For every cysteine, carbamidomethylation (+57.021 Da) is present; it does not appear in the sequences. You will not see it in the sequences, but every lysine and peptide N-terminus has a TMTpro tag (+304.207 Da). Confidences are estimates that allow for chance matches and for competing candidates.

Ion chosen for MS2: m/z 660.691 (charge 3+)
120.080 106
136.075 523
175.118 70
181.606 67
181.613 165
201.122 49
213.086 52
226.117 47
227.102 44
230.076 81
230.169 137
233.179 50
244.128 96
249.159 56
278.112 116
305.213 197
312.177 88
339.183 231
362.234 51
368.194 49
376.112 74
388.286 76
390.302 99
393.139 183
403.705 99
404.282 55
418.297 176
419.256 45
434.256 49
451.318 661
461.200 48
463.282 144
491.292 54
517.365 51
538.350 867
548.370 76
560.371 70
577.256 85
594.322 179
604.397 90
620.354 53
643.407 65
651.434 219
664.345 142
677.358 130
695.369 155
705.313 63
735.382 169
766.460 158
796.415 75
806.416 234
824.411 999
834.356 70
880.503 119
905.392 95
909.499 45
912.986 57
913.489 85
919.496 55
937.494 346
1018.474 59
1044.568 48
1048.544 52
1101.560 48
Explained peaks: 451.32 -> y1 | 538.35 -> y2 | 651.43 -> y3 | 766.46 -> y4 | 880.50 -> y5 | 362.23 -> b1 | 463.28 -> b2 | 594.32 -> b3 | 695.37 -> b4 | 824.41 -> b5 | 937.49 -> b6 | 677.36 -> b4-H2O | 796.42 -> a5 | 909.50 -> a6 | 201.12 -> int. LS | 230.08 -> int. ND | 278.11 -> int. YN | 393.14 -> int. YND | 136.08 -> Imm-Y | 305.21 -> whole tag
Match: GTMTEIYNDLSK (prob. 99%)
Elemental formula: C74[13C]14H144N16[15N]4O28S; Theoretical neutral mass: 1979.0531 Da; Source protein: MYND-type zinc finger-containing chromatin reader ZMYND8 (ZMYND8, Q9ULU4); Residues: 939-950; Taxon: Homo sapiens; Neutral mass: 1979.051 Da

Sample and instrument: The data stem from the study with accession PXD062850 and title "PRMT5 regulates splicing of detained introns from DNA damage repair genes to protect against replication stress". Sample species: Homo sapiens. Recorded for this sample: material: Merkel cell carcinoma cells. Digestion enzyme: trypsin. For these measurements the instrument was Orbitrap Eclipse and fragmentation was done by HCD.